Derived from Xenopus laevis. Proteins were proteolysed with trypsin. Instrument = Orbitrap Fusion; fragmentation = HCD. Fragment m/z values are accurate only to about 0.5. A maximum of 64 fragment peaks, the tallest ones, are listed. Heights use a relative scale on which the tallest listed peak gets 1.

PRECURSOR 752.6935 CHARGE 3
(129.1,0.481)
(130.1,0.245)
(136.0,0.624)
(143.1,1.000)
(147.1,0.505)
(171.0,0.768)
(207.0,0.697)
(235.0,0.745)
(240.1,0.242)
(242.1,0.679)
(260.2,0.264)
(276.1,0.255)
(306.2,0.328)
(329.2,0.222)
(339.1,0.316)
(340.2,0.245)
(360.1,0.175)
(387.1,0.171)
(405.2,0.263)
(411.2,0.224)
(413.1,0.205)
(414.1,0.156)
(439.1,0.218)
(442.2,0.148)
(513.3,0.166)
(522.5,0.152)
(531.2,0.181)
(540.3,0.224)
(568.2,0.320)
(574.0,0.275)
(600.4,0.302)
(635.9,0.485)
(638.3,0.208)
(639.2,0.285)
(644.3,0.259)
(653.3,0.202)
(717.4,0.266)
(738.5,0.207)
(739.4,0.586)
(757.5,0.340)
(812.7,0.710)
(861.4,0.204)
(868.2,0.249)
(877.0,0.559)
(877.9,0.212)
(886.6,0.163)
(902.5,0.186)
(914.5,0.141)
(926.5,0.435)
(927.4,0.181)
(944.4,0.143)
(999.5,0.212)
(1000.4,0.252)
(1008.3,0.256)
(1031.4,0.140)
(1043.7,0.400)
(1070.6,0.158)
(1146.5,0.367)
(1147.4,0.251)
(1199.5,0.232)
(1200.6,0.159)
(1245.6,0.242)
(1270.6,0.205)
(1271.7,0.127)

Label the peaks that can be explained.
129.1	y1-H2O
136.0	imm Y
143.1	a2
147.1	y1
171.0	b2
242.1	b3
276.1	y2
387.1	y3-H2O or b4-H2O
405.2	y3 or b4
574.0	y10²⁺
638.3	y11²⁺
717.4	y6
812.7	y14²⁺
877.0	y15²⁺
902.5	y8
926.5	y16²⁺ or b17²⁺
1008.3	y17²⁺
1031.4	y9
1043.7	y18²⁺
1146.5	y10
1147.4	y10+i

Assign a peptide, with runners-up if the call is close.
1. GIAYVEFSNEDEANKALEEK | 0.99

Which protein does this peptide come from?
Nucleolin (ncl, P20397), residues 363 to 382 (other genes whose proteins hold it: 1).

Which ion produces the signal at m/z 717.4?
m/z 717.4 represents y6, namely the last 6 residues (KALEEK), charge 1+.

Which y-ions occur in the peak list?
y1, y2, y6, y8, y9, y10, y11, y14, y15, y17 and y18.

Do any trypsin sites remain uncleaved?
The chain stayed uncut after K15, which makes 1.